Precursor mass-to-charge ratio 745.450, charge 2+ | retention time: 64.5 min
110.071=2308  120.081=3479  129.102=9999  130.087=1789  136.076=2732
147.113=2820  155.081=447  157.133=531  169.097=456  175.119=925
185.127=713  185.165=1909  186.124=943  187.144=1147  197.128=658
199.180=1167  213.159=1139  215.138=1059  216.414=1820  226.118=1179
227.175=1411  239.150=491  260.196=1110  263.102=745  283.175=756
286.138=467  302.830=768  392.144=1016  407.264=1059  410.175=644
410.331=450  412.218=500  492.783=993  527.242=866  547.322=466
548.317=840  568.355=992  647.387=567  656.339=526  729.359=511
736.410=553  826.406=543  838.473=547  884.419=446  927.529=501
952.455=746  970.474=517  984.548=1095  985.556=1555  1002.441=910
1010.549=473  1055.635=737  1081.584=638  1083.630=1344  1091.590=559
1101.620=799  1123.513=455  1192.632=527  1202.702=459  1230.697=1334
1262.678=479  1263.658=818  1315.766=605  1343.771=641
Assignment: VRLAQPYVGVFLK [99%]
Formula: C72H116N18O16 | Bonds covered: 6 of 12 | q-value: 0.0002 | Source protein: Lon protease homolog, mitochondrial (Lonp1, Q8CGK3) | Protein positions: 145-157 | Organism: Mus musculus | Measured neutral mass: 1488.885 Da
Fragment matches:
120.081	imm F
129.102	y1-H2O
130.087	y1-NH3
136.076	imm Y
147.113	y1
239.150	b2-NH3
260.196	y2
407.264	y3
492.783	b9 2+
568.355	b5
927.529	b8
1055.635	a10
1083.630	b10
1202.702	a11
1230.697	b11
1343.771	b12

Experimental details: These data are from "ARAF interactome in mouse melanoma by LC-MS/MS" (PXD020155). Taxon: Mus musculus. Sample conditions: strain: NRAS-mutated mouse melanoma cells; material: cultured melanoma cells; medium: HAM F-12 with 10% fetal bovine serum; extract: anti-ARAF immunoprecipitation, on-bead tryptic digest. Digestion was done with trypsin. MS/MS on Q Exactive HF-X, fragmentation by HCD.